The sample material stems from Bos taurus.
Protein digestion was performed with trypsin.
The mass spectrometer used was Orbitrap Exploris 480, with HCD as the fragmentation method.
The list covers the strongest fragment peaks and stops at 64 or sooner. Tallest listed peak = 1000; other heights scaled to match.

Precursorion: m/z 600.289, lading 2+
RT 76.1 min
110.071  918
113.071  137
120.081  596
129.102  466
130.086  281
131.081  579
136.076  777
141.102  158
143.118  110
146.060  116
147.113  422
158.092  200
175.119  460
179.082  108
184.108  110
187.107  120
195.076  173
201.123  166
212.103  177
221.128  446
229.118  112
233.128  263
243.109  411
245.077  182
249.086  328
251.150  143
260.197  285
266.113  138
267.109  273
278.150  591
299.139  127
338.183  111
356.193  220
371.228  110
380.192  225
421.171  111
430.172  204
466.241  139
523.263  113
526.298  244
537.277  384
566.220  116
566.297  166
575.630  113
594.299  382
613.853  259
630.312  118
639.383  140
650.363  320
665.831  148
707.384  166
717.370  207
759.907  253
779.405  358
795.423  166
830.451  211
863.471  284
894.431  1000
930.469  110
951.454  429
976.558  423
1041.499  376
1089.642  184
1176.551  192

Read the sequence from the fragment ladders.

From precursor m/z 600.289 and charge 2+, the neutral mass comes to 1198.563 Da.

Beginning at water plus a proton (19.018), read the y ions from the C-terminus:
y1 175.119: +156.101 = R
y 466.241: +291.122 = possibly Q + Y (order not shown)
y 537.277: +71.036 = A
y 650.363: +113.086 = L/I
y 779.405: +129.042 = E
y 894.431: +115.026 = D
y 1041.499: +147.068 = F
Gap from the last y ion to MH+: 158.07 = T with the terminal +57.02

Result: [+57.0215]-TFDELA[gap 291.122]R, incomplete where a mass is shown. Mass does not tell L from I, so L stands for either.

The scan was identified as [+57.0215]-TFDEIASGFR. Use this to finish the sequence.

291.122 = SGF (calculated 291.122)
The whole peptide comes to 1198.562 Da, against 1198.563 measured.

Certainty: 0.85
Ion assignments: {"y1": 175.119, "y4": 466.241, "y5": 537.277, "y6": 650.363, "y7": 779.405, "y8": 894.431, "y9": 1041.499, "b3": 421.171, "y1-NH3": 158.092, "a1": 131.081, "a2": 278.150, "immonium F": 120.081}